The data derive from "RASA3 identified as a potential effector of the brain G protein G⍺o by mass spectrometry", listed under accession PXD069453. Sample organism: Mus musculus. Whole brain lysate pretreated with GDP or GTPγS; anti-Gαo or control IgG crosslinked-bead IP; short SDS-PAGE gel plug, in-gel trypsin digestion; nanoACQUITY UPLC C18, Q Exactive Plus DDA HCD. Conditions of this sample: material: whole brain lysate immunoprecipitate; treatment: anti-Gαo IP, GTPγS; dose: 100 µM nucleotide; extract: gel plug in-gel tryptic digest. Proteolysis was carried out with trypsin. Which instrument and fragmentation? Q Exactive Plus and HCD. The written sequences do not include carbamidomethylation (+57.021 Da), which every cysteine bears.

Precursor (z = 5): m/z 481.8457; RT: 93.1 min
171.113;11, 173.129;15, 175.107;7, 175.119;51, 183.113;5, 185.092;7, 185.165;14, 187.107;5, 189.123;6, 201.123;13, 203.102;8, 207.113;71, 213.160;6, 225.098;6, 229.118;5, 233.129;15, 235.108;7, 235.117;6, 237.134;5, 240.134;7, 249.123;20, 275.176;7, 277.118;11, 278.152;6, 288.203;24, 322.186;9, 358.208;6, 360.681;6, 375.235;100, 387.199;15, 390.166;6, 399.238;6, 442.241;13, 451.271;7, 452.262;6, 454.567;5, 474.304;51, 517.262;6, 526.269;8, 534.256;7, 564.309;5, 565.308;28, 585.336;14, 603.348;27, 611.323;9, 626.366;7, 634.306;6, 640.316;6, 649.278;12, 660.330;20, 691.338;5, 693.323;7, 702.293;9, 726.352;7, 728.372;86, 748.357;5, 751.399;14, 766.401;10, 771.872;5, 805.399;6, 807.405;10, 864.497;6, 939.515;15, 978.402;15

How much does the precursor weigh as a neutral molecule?
2404.192 Da, found by subtracting 1.00728 from the m/z and multiplying the difference by 5.

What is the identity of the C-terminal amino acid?
The residue is arginine (R).

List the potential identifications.
FEKEDVDDIKVHSPYEVSIR (99%)

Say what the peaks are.
175.119 (y1) | 288.203 (y2) | 375.235 (y3) | 474.304 (y4) | 603.348 (y5) | 766.401 (y6) | 277.118 (b2) | 534.256 (b4) | 649.278 (b5) | 748.357 (b6) | 978.402 (b8) | 728.372 (b12 2+) | 771.872 (b13 2+) | 358.208 (y3-NH3) | 585.336 (y5-H2O) | 387.199 (b3-H2O) | 249.123 (a2) | 173.129 (int(SI-CO)) | 183.113 (int(SI-H2O)) | 185.092 (int(SP)) | 187.107 (int(VS)) | 201.123 (int(SI)) | 225.098 (int(HS)) | 229.118 (int(DI)) | 237.134 (int(VH)) | 390.166 (int(PYE)) | 452.262 (int(KVHS))